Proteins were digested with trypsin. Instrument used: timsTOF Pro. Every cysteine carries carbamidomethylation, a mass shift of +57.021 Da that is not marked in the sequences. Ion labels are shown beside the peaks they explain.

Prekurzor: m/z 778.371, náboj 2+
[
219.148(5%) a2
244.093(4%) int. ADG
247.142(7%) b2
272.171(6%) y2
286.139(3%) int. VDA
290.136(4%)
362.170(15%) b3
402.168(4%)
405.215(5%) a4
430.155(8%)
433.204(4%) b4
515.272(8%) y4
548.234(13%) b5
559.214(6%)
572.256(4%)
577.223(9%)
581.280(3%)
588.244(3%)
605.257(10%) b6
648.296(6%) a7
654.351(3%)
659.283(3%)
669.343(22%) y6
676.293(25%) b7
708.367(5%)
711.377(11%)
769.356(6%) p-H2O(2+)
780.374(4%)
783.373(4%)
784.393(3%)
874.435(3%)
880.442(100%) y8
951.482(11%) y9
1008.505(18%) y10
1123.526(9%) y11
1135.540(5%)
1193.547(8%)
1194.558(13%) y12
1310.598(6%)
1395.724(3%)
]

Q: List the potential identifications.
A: FVDADGAPNPGGWPR
Confidence in the match: high

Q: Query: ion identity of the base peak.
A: The signal at m/z 880.442 corresponds to y8, namely the last 8 residues (PNPGGWPR), charge 1+.

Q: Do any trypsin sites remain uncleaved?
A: No missed cleavages.